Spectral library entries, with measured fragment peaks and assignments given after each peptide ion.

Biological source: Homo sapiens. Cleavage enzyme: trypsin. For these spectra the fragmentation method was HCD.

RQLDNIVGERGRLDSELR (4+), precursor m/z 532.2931
1. m_z:102.055, height:0.108, ann:immonium E
2. m_z:112.087, height:0.076, ann:immonium R-NH3
3. m_z:120.081, height:0.109
4. m_z:129.103, height:0.103
5. m_z:130.087, height:0.061
6. m_z:133.100, height:0.075
7. m_z:136.076, height:0.333
8. m_z:141.066, height:0.076
9. m_z:147.113, height:0.119
10. m_z:157.109, height:0.114, ann:y1-H2O
11. m_z:158.093, height:0.089, ann:y1-NH3
12. m_z:175.119, height:0.350, ann:y1
13. m_z:185.165, height:0.108
14. m_z:209.484, height:0.213
15. m_z:223.108, height:0.067
16. m_z:226.119, height:0.069
17. m_z:288.204, height:0.723, ann:y2
18. m_z:367.876, height:0.145, ann:y9(3+)
19. m_z:388.730, height:0.102
20. m_z:394.726, height:0.063
21. m_z:398.252, height:0.074, ann:b3
22. m_z:432.257, height:0.065
23. m_z:450.887, height:0.075
24. m_z:465.594, height:0.106, ann:b12(3+)
25. m_z:504.278, height:0.542, ann:y4
26. m_z:509.292, height:0.096
27. m_z:513.279, height:0.462, ann:b4
28. m_z:517.531, height:0.107
29. m_z:517.636, height:0.116
30. m_z:517.781, height:0.162
31. m_z:521.533, height:0.070
32. m_z:527.790, height:0.119, ann:parent-H2O(4+)
33. m_z:528.036, height:0.880, ann:parent-NH3(4+)
34. m_z:528.286, height:0.992, ann:parent-NH3(4+) iso1
35. m_z:535.956, height:0.108
36. m_z:538.629, height:0.519, ann:y14(3+)
37. m_z:541.629, height:0.759, ann:b14(3+)
38. m_z:556.307, height:0.063
39. m_z:604.323, height:0.281
40. m_z:607.320, height:0.070, ann:y10-NH3(2+)
41. m_z:607.980, height:0.100
42. m_z:610.296, height:0.095, ann:b5-NH3
43. m_z:613.655, height:0.771, ann:b16(3+)
44. m_z:623.334, height:0.077
45. m_z:627.321, height:0.893, ann:b5
46. m_z:635.829, height:1.000, ann:y11-NH3(2+)
47. m_z:642.018, height:0.072
48. m_z:644.344, height:0.116, ann:y11(2+)
49. m_z:651.351, height:0.157, ann:b17(3+)
50. m_z:651.683, height:0.213, ann:b17(3+) iso1
51. m_z:657.354, height:0.293, ann:y17(3+)
52. m_z:663.850, height:0.086
53. m_z:685.364, height:0.623, ann:y12-NH3(2+)
54. m_z:689.703, height:0.185
55. m_z:693.878, height:0.124, ann:y12(2+)
56. m_z:712.414, height:0.125, ann:a6
57. m_z:740.407, height:0.337, ann:b6
58. m_z:767.380, height:0.090
59. m_z:775.447, height:0.126
60. m_z:776.448, height:0.189
61. m_z:788.442, height:0.084
62. m_z:815.393, height:0.102
63. m_z:902.423, height:0.145
64. m_z:983.461, height:0.065
Reliability: 99%

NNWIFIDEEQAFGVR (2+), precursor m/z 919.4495
1. m_z:110.072, height:0.019
2. m_z:120.082, height:0.073, ann:immonium F
3. m_z:129.103, height:0.027
4. m_z:130.066, height:0.025
5. m_z:136.077, height:0.053
6. m_z:147.113, height:0.018
7. m_z:159.092, height:0.333, ann:immonium W
8. m_z:159.105, height:0.016
9. m_z:175.120, height:0.082, ann:y1
10. m_z:184.073, height:0.071
11. m_z:212.067, height:0.087, ann:b2-NH3
12. m_z:229.094, height:0.473, ann:b2
13. m_z:240.098, height:0.018
14. m_z:255.150, height:0.021
15. m_z:257.124, height:0.017
16. m_z:269.089, height:0.016
17. m_z:272.177, height:0.175, ann:WI-CO internal
18. m_z:300.172, height:0.170, ann:WI internal
19. m_z:301.130, height:0.016, ann:NW internal
20. m_z:331.211, height:0.084, ann:y3
21. m_z:370.152, height:0.052
22. m_z:387.180, height:0.101, ann:a3
23. m_z:398.147, height:0.100, ann:b3-NH3
24. m_z:413.254, height:0.046
25. m_z:415.174, height:0.742, ann:b3
26. m_z:478.280, height:0.057, ann:y4
27. m_z:483.237, height:0.050
28. m_z:511.231, height:0.082, ann:b4-NH3
29. m_z:528.257, height:0.145, ann:b4
30. m_z:549.316, height:0.074, ann:y5
31. m_z:641.273, height:0.019
32. m_z:658.302, height:0.049, ann:b5-NH3
33. m_z:660.345, height:0.017, ann:y6-NH3
34. m_z:675.326, height:0.061, ann:b5
35. m_z:676.337, height:0.070
36. m_z:677.372, height:0.092, ann:y6
37. m_z:768.887, height:0.019
38. m_z:788.403, height:0.017
39. m_z:789.413, height:0.017
40. m_z:806.420, height:0.092, ann:y7
41. m_z:874.477, height:0.018
42. m_z:910.439, height:0.024, ann:parent-H2O(2+)
43. m_z:910.940, height:0.048, ann:parent-NH3(2+)
44. m_z:917.448, height:0.016, ann:y8-H2O
45. m_z:935.462, height:0.172, ann:y8
46. m_z:947.986, height:0.049
47. m_z:962.480, height:0.099
48. m_z:987.482, height:0.017
49. m_z:1010.489, height:0.017
50. m_z:1050.488, height:0.516, ann:y9
51. m_z:1075.581, height:0.025
52. m_z:1076.561, height:0.058
53. m_z:1138.562, height:0.017
54. m_z:1163.572, height:0.407, ann:y10
55. m_z:1223.595, height:0.043
56. m_z:1310.642, height:1.000, ann:y11
57. m_z:1352.650, height:0.025
58. m_z:1353.658, height:0.036
59. m_z:1359.683, height:0.017
60. m_z:1423.722, height:0.384, ann:y12
61. m_z:1438.232, height:0.017
62. m_z:1536.777, height:0.018
63. m_z:1537.783, height:0.020
64. m_z:1609.792, height:0.089, ann:y13
Reliability: 99%